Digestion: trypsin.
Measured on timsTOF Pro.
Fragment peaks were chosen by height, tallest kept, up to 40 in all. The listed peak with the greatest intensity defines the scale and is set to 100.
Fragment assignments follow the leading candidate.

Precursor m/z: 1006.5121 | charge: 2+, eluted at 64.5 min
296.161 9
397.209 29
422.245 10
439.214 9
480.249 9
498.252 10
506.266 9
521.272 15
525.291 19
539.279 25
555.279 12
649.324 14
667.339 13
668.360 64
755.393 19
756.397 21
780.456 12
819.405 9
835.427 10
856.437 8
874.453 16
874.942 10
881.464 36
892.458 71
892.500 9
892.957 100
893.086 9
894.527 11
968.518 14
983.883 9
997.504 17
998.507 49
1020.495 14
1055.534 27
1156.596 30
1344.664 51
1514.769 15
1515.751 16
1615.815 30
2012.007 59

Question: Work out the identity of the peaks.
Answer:
mz,ion
397.209,b4
480.249,b5-H2O
498.252,b5
521.272,y5-H2O
539.279,y5
555.279,b6
649.324,y6-H2O
667.339,y6
668.360,b7
755.393,b8
835.427,y17-NH3++
856.437,b9
881.464,y8
892.458,y18++
892.957,y18++ isotope
968.518,y9
997.504,precursor-H2O++
1055.534,y10
1156.596,y11
1344.664,y13
1514.769,y15
1615.815,y16
2012.007,precursor

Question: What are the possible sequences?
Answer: LDPATGLSTTSSTLQYAASK, 99%

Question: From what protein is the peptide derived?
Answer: Activated leukocyte cell adhesion molecule a (alcama, A0A8C9ZL57, Sander lucioperca), residues 202 to 221.

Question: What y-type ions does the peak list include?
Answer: y5, y6, y8, y9, y10, y11, y13, y15, y16 and y18.

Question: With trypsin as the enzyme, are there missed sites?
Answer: There are none.